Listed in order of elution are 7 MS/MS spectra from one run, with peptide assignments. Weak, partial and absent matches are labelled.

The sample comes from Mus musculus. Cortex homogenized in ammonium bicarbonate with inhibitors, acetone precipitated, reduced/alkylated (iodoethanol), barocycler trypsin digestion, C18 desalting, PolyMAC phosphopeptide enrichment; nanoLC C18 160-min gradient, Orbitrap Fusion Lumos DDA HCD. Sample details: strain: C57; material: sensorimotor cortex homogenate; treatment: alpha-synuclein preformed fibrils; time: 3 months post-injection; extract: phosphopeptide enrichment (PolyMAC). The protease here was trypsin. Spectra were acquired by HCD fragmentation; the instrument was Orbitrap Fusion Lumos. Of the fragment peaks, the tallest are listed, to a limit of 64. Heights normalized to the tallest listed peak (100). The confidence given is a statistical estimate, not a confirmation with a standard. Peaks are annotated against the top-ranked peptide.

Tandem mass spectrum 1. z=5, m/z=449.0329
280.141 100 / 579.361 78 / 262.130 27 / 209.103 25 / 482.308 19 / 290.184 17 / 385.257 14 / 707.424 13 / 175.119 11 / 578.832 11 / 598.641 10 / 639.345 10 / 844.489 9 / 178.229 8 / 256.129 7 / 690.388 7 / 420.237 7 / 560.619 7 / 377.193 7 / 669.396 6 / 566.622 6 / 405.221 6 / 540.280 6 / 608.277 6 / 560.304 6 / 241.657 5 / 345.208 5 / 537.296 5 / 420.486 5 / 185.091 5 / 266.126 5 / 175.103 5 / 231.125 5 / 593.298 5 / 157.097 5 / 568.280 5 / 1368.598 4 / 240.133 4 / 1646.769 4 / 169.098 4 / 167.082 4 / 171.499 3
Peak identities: 175.119 [y1 +R] | 385.257 [y3 +PI] | 482.308 [y4 +P] | 241.657 [y4(2+)] | 579.361 [y5 +P] | 290.184 [y5(2+)] | 707.424 [y6 +Q] | 578.832 [y10(2+)] | 598.641 [y16(3+)] | 209.103 [b2 +HA] | 280.141 [b3 +A] | 377.193 [b4 +P] | 690.388 [y6-17] | 262.130 [b3-18] | 157.097 [internal PS-28] | 167.082 [internal PS-18] | 169.098 [internal AP] | 185.091 [internal PS] | 240.133 [internal AAP] | 256.129 [internal APS] | 266.126 [internal HQ]
Ranked matches:
* HAAPAPSAKSS[+79.9663]PSKHQPPPIR (0.55)
* HAAPAPSAKS[+79.9663]SPSKHQPPPIR (0.20)
* HAAPAPS[+79.9663]AKSSPSKHQPPPIR (0.20)
These differ only in where the modification sits.

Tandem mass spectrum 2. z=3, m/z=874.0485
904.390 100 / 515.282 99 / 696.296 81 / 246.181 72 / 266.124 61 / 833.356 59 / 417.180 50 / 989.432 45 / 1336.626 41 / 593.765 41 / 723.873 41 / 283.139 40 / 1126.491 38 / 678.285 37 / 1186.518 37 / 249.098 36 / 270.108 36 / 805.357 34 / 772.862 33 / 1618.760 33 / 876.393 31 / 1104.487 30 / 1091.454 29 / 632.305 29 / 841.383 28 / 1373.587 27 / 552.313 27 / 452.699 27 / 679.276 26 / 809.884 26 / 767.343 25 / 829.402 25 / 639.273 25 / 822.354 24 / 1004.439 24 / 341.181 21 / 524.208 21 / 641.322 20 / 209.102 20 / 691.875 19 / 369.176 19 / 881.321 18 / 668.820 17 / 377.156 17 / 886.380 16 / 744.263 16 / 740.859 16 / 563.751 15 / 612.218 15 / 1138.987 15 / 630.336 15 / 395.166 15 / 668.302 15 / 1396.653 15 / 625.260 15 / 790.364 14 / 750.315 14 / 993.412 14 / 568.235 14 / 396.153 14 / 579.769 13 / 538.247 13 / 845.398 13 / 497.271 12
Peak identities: 246.181 [y2 +VK] | 515.282 [y5 +PGD] | 266.124 [b2 +HQ] | 395.166 [b3 +E] | 524.208 [b4 +E] | 625.260 [b5 +T] | 696.296 [b6 +A] | 833.356 [b7 +H] | 417.180 [b7(2+)] | 904.390 [b8 +A] | 452.699 [b8(2+)] | 1186.518 [b11 +PGQ] | 593.765 [b11(2+)] | 1396.653 [b13 +PL] | 497.271 [y5-18] | 641.322 [y7-98] | 829.402 [y9-98] | 989.432 [y10-98] | 1126.491 [y11-98] | 563.751 [y11-98(2+)] | 1336.626 [y13-98] | 668.820 [y13-98(2+)] | 1618.760 [y16-98] | 809.884 [y16-98(2+)] | 845.398 [y17-98(2+)] | 1104.487 [y21-18(2+)] | 249.098 [b2-17] | 377.156 [b3-18] | 678.285 [b6-18] | 679.276 [b6-17] | 886.380 [b8-18] | 1004.439 [b19-98(2+)] | 1138.987 [b22-98(2+)] | 668.302 [a6] | 805.357 [a7] | 876.393 [a8] | 841.383 [p-98(3+)] | 209.102 [internal AH] | 270.108 [internal PGD] | 283.139 [internal PGQ] | 369.176 [internal PGDV] | 630.336 [internal PGQPLH]
Ranked matches:
* HQEETAHAPGQPLHC[+57.0215]STGS[+79.9663]PGDVK (0.90)
* HQEETAHAPGQPLHC[+57.0215]S[+79.9663]TGSPGDVK (0.05)
These differ only in where the modification sits.

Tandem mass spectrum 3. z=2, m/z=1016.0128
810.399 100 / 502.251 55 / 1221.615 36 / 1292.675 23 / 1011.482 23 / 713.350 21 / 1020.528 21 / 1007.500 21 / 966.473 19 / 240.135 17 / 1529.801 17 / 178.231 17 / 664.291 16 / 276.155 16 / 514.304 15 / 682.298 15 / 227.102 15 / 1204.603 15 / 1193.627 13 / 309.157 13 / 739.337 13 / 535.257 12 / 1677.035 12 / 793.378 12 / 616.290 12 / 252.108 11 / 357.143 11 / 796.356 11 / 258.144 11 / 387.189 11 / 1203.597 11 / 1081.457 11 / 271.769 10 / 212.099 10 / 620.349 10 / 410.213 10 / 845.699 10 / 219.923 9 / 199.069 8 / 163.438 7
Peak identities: 276.155 [y2 +EK] | 502.251 [y4 +PE] | 616.290 [y5 +N] | 713.350 [y6 +P] | 810.399 [y7 +P] | 1020.528 [y9 +PL] | 1292.675 [y12 +GSK] | 739.337 [b7] | 796.356 [b8 +G] | 1011.482 [b10 +SK] | 1221.615 [b12 +PL] | 258.144 [y2-18] | 387.189 [y3-18] | 793.378 [y7-17] | 199.069 [b2-18] | 357.143 [b4-18] | 1203.597 [b12-18] | 1204.603 [b12-17] | 1193.627 [a12] | 1007.500 [p-17(2+)] | 227.102 [internal PE] | 252.108 [internal NH] | 309.157 [internal PPN] | 410.213 [internal HGSK] | 664.291 [internal PPNPEE]
Ranked matches:
* DTGTLNHGSKPLPPNPEEK (0.90)

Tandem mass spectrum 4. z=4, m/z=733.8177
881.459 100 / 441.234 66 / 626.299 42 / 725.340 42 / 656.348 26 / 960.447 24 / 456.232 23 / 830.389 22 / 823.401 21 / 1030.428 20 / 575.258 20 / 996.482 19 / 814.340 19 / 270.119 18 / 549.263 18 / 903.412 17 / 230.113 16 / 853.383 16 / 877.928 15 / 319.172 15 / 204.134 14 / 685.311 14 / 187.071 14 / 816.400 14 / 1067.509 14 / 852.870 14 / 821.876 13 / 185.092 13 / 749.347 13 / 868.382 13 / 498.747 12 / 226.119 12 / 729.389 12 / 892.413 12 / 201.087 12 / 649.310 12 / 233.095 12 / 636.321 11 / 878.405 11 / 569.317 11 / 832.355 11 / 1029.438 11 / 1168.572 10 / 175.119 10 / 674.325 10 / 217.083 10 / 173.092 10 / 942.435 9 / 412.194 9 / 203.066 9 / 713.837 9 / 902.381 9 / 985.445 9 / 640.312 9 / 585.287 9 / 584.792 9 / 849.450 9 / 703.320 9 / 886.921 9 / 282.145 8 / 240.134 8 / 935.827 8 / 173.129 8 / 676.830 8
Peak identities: 175.119 [y1 +R] | 319.172 [y3 +SG] | 456.232 [y4 +H] | 569.317 [y5 +L] | 656.348 [y6 +S] | 881.459 [y8 +PQ] | 441.234 [y8(2+)] | 996.482 [y9 +D] | 498.747 [y9(2+)] | 1168.572 [y11 +TA] | 584.792 [y11(2+)] | 649.310 [y12(2+) +E] | 713.837 [y13(2+) +E] | 749.347 [y14(2+) +A] | 832.355 [b7] | 640.312 [y12-18(2+)] | 814.340 [b7-18] | 233.095 [a2] | 173.092 [internal TA] | 187.071 [internal AD] | 201.087 [internal AE] | 203.066 [internal SD] | 217.083 [internal ES] | 226.119 [internal PQ]
Ranked matches:
* EMQDKAESESDGQAEETADPQSLHSGR (0.99)

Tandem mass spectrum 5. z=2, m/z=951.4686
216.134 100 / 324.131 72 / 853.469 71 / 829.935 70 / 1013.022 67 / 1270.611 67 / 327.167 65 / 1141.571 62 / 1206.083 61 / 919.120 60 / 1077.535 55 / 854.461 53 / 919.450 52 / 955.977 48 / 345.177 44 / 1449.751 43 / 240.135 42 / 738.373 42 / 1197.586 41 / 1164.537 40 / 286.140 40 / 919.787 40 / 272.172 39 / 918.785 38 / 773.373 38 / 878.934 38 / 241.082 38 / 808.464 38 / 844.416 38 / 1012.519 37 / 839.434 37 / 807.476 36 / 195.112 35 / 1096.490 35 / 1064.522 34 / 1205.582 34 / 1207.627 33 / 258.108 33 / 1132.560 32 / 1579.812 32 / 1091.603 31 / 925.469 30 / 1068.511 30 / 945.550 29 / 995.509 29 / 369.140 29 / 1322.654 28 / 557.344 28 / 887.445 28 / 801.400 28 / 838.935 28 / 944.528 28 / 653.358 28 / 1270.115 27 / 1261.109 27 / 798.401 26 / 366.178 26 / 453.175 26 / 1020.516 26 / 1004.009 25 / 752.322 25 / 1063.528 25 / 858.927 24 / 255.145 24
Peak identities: 272.172 [y2 +PR] | 557.344 [y5 +SVV] | 807.476 [y7 +HL] | 944.528 [y8 +H] | 1091.603 [y9 +F] | 1449.751 [y12 +KDD] | 324.131 [b3 +DAH] | 453.175 [b4 +E] | 255.145 [y2-17]
Ranked matches:
* DAHEKDDFHHLSVVPR (0.90)

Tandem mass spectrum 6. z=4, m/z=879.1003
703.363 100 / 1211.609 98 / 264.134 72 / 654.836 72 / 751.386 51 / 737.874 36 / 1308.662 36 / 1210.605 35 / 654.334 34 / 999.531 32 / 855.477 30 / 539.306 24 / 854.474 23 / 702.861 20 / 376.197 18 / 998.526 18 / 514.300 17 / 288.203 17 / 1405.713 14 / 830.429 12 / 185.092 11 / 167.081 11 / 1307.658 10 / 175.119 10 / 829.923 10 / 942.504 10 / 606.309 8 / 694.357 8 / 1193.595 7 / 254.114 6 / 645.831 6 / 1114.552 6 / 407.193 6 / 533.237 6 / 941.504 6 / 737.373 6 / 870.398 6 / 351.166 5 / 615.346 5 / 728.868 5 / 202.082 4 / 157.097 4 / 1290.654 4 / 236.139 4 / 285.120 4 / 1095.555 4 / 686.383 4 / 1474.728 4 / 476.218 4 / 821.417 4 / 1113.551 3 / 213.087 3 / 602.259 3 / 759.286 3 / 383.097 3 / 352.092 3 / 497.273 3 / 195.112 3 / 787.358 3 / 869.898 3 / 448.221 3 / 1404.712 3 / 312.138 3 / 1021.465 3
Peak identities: 175.119 [y1 +R] | 288.203 [y2 +I] | 539.306 [y5 +GGH] | 654.334 [y6 +D] | 751.386 [y7 +P] | 376.197 [y7(2+)] | 1095.555 [y11] | 202.082 [b2 +SN] | 383.097 [b3 +T[+79.9663]] | 285.120 [b3-98]
Ranked matches:
* SNT[+79.9663]PMGDKDDDDDDDADEKMQSSGIPDGGHIR (0.85)

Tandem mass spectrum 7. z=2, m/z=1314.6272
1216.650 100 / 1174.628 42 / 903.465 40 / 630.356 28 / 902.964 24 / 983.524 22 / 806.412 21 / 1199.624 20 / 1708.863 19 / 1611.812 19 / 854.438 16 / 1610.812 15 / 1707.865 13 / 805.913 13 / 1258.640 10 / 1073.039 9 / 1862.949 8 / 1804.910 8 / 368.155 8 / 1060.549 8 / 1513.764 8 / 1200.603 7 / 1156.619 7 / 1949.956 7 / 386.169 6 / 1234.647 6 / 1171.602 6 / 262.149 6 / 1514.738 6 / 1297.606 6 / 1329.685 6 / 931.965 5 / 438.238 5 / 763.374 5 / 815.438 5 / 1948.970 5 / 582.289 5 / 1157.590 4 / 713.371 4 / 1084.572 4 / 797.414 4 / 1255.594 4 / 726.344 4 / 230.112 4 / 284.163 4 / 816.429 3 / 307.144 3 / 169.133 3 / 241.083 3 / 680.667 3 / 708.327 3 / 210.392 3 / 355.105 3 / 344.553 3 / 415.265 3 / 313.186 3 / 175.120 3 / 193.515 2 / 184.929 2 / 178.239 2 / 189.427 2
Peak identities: 175.120 [y1 +R] | 262.149 [y2 +S] | 630.356 [y6] | 815.438 [y8 +GQ] | 983.524 [y10 +PA] | 1084.572 [y11 +T] | 1171.602 [y12 +S] | 1258.640 [y13 +S] | 1329.685 [y14 +A] | 1513.764 [y16 +PS] | 1610.812 [y17 +P] | 805.913 [y17(2+)] | 1707.865 [y18 +P] | 854.438 [y18(2+)] | 1804.910 [y19 +P] | 902.964 [y19(2+)] | 1948.970 [y21 +SG] | 1073.039 [y23(2+) +PV] | 386.169 [b5-98] | 582.289 [b7-98] | 726.344 [b9-98] | 806.412 [y17(2+) 13C] | 903.465 [y19(2+) 13C] | 1611.812 [y17 13C] | 1708.863 [y18 13C]
Ranked matches:
* SSGAT[+79.9663]PVSGPPPPSASSTPAGQPTAVSR (0.55)
* S[+79.9663]SGATPVSGPPPPSASSTPAGQPTAVSR (0.35)
* SS[+79.9663]GATPVSGPPPPSASSTPAGQPTAVSR (0.05)
These differ only in where the modification sits.